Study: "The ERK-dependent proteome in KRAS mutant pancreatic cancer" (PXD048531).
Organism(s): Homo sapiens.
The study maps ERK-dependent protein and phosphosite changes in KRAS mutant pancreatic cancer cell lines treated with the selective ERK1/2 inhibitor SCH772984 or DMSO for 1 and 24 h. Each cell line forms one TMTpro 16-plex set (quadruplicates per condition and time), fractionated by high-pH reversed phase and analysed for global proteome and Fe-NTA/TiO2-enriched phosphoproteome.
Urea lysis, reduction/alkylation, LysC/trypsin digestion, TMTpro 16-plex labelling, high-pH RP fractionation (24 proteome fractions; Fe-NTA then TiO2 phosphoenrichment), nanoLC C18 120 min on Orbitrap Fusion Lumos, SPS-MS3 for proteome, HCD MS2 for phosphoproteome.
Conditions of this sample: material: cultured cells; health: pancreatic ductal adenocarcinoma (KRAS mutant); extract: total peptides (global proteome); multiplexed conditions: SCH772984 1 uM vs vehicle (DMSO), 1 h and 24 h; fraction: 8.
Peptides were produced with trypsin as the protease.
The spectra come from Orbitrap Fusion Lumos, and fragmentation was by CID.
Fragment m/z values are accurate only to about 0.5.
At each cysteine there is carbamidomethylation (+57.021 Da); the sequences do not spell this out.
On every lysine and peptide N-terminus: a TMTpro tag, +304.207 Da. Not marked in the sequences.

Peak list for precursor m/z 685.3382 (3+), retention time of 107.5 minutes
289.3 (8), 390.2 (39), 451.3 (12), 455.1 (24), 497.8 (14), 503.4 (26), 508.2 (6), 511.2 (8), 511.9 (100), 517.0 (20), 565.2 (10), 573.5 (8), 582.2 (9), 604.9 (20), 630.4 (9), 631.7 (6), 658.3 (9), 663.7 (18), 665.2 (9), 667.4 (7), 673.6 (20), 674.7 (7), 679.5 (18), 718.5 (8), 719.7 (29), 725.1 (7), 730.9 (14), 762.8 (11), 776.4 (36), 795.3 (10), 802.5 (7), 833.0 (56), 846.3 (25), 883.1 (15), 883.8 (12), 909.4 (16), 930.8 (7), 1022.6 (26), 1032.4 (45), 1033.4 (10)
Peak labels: 289.3: y2 +NR | 390.2: y3 +T | 503.4: y4 +I | 846.3: y7 +DDI | 1032.4: y8 +W | 517.0: y8++ | 573.5: y9++ +I | 630.4: y10++ +N | 795.3: b4 | 909.4: b5 +N | 1022.6: b6 +I | 511.9: b6++ | 604.9: b7++ +W | 719.7: b9++ +DD | 776.4: b10++ +I | 833.0: b11++ +I | 883.8: b12++ +T | 679.5: precursor-H2O+++ | 1033.4: y8 M+1
Interpretation: M[Oxidation]DPMNIWDDIITNR 0.65; else MDPM[Oxidation]NIWDDIITNR 0.30
Protein: DNA-dependent protein kinase catalytic subunit (PRKDC, P78527)
Position in protein: 3173-3186
Species: Homo sapiens